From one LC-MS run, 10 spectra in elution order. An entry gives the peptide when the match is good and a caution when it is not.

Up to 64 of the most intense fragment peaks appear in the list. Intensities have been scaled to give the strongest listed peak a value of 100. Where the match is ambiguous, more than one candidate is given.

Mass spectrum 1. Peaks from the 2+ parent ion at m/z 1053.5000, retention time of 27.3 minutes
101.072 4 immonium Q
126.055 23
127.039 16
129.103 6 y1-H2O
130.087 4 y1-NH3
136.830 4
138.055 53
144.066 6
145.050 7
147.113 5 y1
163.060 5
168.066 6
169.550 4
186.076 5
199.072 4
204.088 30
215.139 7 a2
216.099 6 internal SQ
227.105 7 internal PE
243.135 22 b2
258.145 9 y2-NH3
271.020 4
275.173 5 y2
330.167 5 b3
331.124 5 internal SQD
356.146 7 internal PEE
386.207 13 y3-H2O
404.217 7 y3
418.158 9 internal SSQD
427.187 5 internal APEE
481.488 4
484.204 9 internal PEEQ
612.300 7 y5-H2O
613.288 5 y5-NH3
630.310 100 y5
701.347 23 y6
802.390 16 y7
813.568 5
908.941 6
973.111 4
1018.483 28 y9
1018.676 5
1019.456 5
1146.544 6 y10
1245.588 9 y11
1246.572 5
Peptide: LESSQDSLVQSETAPEEQK picked at isotope +1 (high, 90%)

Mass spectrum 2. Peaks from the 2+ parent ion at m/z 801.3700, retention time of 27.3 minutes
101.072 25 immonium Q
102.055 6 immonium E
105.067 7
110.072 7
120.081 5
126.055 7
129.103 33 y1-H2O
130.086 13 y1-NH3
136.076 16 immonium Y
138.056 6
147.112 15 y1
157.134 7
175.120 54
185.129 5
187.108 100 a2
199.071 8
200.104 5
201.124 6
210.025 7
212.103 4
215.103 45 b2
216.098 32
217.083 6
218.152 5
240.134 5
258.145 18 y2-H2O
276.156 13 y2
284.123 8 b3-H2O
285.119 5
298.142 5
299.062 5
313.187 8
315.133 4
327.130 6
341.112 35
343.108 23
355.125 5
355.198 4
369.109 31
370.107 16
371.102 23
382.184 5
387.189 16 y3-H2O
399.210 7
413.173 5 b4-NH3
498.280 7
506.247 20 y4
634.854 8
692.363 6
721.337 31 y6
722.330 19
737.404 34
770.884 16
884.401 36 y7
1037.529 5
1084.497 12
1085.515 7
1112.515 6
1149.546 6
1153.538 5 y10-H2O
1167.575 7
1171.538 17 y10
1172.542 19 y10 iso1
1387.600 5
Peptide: DVSQSSIYSQTEEK picked at isotope +1 (high, 85%)

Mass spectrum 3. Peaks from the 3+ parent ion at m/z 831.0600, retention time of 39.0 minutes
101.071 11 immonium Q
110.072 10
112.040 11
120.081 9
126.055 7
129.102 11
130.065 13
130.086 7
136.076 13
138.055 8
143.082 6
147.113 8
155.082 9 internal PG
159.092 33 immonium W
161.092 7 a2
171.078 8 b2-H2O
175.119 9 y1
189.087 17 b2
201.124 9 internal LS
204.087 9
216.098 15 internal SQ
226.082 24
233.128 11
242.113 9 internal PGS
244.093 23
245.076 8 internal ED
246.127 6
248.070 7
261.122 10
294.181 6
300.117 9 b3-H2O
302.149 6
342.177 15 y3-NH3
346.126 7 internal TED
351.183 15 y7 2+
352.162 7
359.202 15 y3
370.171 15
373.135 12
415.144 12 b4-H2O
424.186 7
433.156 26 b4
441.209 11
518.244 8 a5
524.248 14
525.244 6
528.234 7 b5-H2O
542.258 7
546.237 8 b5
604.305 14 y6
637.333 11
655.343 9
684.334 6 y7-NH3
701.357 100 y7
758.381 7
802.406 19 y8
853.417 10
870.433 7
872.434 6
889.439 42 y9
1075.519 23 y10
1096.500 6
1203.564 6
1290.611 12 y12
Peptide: STEDLPGSQ(+0.98)ATLSQWSTPGSTPSR (low, 55%); alternatively STEDLPGSQATLSQWSTPGSTPSR picked at isotope +1 (low, 45%)
The extra dalton could be deamidation or an isotope peak.

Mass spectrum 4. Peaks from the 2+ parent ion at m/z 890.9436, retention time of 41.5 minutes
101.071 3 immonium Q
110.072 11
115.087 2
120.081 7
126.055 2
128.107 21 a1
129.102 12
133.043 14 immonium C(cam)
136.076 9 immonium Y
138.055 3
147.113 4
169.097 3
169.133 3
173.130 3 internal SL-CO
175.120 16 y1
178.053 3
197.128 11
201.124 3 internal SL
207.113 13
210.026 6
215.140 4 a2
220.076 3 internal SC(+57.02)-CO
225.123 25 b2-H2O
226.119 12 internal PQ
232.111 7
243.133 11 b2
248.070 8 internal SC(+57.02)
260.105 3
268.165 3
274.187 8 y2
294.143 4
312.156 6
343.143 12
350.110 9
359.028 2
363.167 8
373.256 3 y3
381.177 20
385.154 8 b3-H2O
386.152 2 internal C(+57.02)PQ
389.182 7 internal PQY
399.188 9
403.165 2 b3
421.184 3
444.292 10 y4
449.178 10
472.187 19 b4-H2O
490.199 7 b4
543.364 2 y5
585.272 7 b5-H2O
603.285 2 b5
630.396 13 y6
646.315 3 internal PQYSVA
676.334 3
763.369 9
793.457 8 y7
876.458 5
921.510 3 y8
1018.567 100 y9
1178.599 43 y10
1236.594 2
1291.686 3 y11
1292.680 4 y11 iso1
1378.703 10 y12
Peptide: (+42.01)-LSC(+57.02)SLC(+57.02)PQYSVAVVR (very high, 99%)

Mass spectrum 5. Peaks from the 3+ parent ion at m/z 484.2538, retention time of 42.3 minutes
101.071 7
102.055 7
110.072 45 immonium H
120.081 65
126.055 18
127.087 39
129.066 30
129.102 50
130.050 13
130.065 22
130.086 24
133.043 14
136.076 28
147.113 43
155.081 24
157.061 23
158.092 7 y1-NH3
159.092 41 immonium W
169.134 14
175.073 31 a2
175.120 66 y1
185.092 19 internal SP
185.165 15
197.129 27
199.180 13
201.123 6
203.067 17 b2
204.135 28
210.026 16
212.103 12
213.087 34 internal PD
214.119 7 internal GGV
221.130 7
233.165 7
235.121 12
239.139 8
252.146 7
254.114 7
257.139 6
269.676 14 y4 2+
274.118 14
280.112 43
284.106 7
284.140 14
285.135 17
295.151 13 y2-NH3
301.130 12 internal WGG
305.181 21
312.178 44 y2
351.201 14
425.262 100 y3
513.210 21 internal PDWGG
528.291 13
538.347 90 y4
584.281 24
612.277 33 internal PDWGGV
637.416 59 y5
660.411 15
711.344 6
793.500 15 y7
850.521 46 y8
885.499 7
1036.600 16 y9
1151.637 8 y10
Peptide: N(+0.98)SPDWGGVVILHR (very high, 99%)

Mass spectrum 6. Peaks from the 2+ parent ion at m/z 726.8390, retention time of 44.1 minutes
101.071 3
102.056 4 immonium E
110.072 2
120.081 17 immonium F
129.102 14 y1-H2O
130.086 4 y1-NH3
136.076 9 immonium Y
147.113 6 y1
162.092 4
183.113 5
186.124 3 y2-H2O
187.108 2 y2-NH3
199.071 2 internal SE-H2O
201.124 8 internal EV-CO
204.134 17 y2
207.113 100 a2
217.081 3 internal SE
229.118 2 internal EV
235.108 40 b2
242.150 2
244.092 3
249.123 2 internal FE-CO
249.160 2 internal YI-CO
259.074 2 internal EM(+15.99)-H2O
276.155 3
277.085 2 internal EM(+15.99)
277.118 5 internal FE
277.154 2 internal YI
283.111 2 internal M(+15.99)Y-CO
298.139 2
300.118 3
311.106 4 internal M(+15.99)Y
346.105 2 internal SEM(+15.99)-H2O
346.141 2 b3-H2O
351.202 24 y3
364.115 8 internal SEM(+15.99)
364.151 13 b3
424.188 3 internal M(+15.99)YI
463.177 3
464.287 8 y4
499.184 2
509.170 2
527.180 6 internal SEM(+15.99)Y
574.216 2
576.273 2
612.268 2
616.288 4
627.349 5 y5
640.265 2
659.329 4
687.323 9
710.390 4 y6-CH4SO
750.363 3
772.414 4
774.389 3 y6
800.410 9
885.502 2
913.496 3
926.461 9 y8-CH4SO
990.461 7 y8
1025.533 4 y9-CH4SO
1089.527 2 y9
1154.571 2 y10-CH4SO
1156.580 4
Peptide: SFEVSEM(+15.99)YIFGK (very high, 99%)

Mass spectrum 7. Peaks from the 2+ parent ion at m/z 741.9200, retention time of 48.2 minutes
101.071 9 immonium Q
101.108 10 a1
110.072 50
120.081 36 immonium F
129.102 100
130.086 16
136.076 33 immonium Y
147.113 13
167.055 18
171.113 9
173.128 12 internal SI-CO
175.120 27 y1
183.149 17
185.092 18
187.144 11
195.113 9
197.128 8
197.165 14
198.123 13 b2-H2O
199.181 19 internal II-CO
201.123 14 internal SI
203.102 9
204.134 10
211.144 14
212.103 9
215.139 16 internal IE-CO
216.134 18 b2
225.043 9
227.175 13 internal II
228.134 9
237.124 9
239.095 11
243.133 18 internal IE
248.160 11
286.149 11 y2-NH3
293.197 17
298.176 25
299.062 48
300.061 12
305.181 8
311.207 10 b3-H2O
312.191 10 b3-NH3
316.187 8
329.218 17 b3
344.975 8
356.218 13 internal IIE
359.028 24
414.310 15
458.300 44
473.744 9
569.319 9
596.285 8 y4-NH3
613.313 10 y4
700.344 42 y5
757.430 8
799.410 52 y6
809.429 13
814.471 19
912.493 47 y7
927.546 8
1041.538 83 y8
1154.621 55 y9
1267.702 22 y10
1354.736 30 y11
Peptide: KSIIEIVSYFQR (very high, 99%)

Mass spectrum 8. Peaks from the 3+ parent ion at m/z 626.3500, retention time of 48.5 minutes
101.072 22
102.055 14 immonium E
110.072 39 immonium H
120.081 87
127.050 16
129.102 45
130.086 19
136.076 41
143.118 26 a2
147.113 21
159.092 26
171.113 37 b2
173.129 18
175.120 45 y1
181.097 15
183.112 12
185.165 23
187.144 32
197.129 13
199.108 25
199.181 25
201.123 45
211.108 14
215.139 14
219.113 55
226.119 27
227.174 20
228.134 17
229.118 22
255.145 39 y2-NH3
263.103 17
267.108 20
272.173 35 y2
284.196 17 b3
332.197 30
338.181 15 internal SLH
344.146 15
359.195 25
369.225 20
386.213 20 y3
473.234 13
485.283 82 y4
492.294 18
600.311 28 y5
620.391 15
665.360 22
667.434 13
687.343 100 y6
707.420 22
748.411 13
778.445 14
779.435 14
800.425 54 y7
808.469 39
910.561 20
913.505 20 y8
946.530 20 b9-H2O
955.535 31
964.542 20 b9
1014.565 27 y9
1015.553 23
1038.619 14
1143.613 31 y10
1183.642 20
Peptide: LGLLSLHETILSDVNPR (high, 90%)

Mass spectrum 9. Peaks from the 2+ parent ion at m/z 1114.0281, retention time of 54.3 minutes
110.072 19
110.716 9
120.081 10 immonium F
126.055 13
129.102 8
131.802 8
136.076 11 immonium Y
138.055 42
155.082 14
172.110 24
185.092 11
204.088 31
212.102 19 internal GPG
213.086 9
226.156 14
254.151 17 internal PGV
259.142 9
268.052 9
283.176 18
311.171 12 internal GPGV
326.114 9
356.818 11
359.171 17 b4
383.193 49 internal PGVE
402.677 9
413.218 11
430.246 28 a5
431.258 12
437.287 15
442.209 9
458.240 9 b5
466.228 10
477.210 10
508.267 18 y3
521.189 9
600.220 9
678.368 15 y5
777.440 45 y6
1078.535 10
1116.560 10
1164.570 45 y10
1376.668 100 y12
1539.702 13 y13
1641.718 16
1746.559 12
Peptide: FGPGVETYPDGSQDVGLWFR (high, 90%)

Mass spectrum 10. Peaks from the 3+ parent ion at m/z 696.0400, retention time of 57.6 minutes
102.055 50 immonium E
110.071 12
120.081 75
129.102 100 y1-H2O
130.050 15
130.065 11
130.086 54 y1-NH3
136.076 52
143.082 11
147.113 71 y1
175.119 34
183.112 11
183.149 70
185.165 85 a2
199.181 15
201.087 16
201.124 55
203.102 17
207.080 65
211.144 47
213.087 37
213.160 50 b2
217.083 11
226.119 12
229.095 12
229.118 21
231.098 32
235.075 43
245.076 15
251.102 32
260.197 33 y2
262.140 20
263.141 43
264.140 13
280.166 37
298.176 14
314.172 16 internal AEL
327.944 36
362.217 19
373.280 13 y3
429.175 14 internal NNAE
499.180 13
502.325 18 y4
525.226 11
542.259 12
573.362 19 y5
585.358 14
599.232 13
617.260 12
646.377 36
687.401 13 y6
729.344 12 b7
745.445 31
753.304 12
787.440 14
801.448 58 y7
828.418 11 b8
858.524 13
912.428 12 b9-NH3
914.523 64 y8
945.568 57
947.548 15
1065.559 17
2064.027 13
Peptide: IVENSDAVTEILNNAELLK picked at isotope +1 (high, 90%)

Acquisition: Sample: Homo sapiens. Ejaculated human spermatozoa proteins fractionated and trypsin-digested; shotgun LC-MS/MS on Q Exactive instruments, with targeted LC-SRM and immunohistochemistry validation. Sample conditions: material: ejaculated spermatozoa. For digestion, trypsin was used. Fragmentation was carried out by HCD.